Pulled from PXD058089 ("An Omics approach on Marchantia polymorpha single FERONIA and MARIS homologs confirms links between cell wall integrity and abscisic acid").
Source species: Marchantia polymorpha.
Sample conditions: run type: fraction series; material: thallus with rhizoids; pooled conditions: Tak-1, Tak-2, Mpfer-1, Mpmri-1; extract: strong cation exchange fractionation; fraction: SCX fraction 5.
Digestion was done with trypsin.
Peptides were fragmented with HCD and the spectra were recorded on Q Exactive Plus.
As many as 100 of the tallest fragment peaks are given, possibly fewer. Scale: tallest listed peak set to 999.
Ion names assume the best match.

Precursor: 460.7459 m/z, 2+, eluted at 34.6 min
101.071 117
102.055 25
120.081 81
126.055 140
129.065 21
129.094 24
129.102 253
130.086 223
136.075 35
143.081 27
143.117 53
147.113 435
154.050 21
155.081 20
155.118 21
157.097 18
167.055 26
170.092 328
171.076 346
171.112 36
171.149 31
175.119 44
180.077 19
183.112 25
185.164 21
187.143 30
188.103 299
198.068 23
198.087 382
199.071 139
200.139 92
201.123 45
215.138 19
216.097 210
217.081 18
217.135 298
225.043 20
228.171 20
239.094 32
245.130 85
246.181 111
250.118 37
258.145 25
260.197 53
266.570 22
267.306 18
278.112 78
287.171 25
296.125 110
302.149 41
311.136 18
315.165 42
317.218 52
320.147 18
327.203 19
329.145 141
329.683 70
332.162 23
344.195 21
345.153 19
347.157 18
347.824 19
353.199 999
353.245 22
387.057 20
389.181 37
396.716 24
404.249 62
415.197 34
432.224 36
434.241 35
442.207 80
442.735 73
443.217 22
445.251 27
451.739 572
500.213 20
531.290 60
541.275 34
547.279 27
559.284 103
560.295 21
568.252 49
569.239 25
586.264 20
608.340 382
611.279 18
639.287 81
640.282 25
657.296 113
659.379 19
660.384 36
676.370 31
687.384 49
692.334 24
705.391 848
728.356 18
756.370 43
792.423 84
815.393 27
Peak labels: y7(2+) (353.199), y7 (705.391), parent-H2O(2+) (451.739), y1 (147.113), y6 (608.340), b2-H2O (198.087), a2 (188.103), int(PF-CO) (217.135), y1-H2O (129.102), y1-NH3 (130.086), b2 (216.097), b2-NH3 (199.071), a1 (101.071), b7-H2O (657.296), y2 (246.181), b3-NH3 (296.125), int(PFGSAV) (559.284), int(PF) (245.130), y8 (792.423), Imm-F (120.081), b4-H2O (442.207), y4 (404.249), int(AV-CO) (143.117), y3 (317.218), y7-H2O (687.384), b8-H2O (756.370), int(GSAV) (315.165), int(PFG) (302.149), int(SPFG) (389.181), int(AV) (171.112), int(SAV) (258.145), y8(2+) (396.716), int(SPF) (332.162), y7-H2O(2+) (344.195), y2-H2O (228.171), b6-H2O (586.264), b5-NH3 (500.213)
Putative peptide: QSPFGSAVK
Est. probability: 0.99
PTMs: none
Chemical formula: C41H65N11O13
Monoisotopic mass: 919.4763 Da
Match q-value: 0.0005
Protein: peptidylprolyl isomerase (AXG93_2685s1040, A0A176WJQ1)
Taxon: Marchantia polymorpha
Measured neutral mass: 919.477 Da